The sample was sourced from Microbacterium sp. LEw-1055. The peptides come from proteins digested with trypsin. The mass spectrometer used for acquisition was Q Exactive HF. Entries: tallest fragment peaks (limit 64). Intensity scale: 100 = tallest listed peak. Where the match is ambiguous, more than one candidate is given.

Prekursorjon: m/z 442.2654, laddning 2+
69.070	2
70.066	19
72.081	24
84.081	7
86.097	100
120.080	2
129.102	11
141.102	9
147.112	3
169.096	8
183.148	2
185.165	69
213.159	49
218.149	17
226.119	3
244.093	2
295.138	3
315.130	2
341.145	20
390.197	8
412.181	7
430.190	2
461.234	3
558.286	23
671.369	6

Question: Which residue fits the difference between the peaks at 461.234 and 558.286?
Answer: Delta = 97.052; match: proline (P) (residue mass 97.053).

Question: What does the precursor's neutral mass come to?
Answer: The value is 882.516 Da, the product of (m/z − 1.00728) and 2.

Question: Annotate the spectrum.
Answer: 147.112 (y1+) | 218.149 (y2+) | 390.197 (y4+) | 461.234 (y5+) | 558.286 (y6+) | 671.369 (y7+) | 213.159 (b2+) | 129.102 (y1-H2O+) | 185.165 (a2+) | 141.102 (internal-PA-CO) | 169.096 (internal-PA) | 226.119 (internal-PAG) | 244.093 (internal-AGD) | 315.130 (internal-AGDA) | 341.145 (internal-PAGD) | 412.181 (internal-PAGDA) | 70.066 (immonium P) | 72.081 (immonium V) | 84.081 (immonium K-NH3) | 86.097 (immonium L/I)

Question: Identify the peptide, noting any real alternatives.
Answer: LVIPAGDAK
Chance of being right: 99%

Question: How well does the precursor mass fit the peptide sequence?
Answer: The calculated value is m/z 442.2660, and the resulting error is -1.4 ppm.